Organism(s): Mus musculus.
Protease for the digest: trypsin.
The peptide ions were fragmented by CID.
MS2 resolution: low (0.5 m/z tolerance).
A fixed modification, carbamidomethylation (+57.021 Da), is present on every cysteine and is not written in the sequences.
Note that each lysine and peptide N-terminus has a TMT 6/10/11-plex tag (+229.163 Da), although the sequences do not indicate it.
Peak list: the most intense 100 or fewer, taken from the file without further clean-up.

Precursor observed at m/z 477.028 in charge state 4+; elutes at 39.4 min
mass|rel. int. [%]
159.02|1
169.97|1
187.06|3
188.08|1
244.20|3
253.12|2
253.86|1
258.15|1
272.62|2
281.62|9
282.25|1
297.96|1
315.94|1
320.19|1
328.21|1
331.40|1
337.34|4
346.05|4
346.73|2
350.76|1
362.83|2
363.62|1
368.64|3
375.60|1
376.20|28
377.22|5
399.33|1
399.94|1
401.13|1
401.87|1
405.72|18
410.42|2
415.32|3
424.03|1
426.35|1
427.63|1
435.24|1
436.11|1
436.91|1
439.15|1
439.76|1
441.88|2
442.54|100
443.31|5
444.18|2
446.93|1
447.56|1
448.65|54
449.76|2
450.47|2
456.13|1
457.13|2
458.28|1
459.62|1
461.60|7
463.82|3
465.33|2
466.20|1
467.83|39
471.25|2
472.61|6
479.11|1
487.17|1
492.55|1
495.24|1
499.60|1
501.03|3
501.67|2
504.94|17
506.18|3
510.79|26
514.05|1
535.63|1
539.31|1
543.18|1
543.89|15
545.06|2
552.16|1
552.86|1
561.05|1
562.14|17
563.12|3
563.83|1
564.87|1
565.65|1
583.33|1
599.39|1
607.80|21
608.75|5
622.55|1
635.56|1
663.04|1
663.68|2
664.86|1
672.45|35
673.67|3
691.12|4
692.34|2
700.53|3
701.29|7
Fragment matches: y1 = 376.20, y2 = 504.94, y3 = 562.14, y3^2+ = 281.62, y4 = 691.12, b5^2+ = 543.89, b6^2+ = 607.80, b7^2+ or a2 = 672.45, y1 iso1 = 377.22, y3 iso1 = 563.12
Interpretation: KLEQEQEGEK (99%)
Calculated mass: 1904.0823 Da; Share of listed intensity explained: 29%; Cleavages seen: 5 of 9; Protein match: Beta-adducin (Add2, Q9QYB8); Precursor neutral mass: 1904.083 Da